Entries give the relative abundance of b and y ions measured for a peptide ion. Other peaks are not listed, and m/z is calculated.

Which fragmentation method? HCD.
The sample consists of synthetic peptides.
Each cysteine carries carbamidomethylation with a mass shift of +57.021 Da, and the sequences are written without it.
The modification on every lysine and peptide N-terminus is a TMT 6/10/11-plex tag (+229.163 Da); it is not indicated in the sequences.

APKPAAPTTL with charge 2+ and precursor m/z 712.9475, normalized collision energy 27
    233.150 [0.07] y2
    301.207 [0.74] b1
    334.197 [0.02] y3
    398.260 [0.01] b2
    431.250 [0.41] y4
    462.308 [0.19] b5²⁺
    497.826 [1.00] b6²⁺
    502.287 [0.07] y5
    546.352 [0.07] b7²⁺
    562.847 [0.11] y9²⁺
    596.876 [0.48] b8²⁺
    647.400 [0.62] b9²⁺
    670.377 [0.11] y7
    755.518 [0.12] b3
    923.608 [0.05] b5
    994.645 [0.19] b6
    1124.688 [0.22] y9

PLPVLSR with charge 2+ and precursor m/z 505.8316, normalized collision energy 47
    175.119 [0.59] y1
    262.151 [0.12] y2
    327.223 [0.06] b1
    375.235 [0.09] y3
    440.307 [1.00] b2
    474.303 [0.03] y4
    537.360 [0.09] b3
    571.356 [0.30] y5
    636.428 [0.26] b4
    684.440 [0.05] y6
    749.512 [0.02] b5

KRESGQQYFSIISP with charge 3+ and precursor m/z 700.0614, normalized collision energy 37
    116.071 [0.64] y1
    203.103 [0.56] y2
    436.790 [0.02] b3²⁺
    572.846 [0.04] b6²⁺
    587.428 [0.04] b1
    636.875 [0.30] b7²⁺
    718.407 [0.37] b8²⁺
    791.941 [0.38] b9²⁺
    835.457 [1.00] b10²⁺
    891.999 [0.27] b11²⁺
    948.541 [0.06] b12²⁺
    992.057 [0.02] b13²⁺

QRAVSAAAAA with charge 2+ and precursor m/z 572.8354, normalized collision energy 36
    161.092 [0.12] y2
    232.129 [0.03] y3
    386.237 [0.04] b5²⁺
    421.756 [0.12] b6²⁺
    457.274 [0.49] b7²⁺
    492.793 [1.00] b8²⁺
    528.312 [0.66] b9²⁺
    771.467 [0.02] b5
    842.505 [0.04] b6
    913.542 [0.12] b7
    984.579 [0.12] b8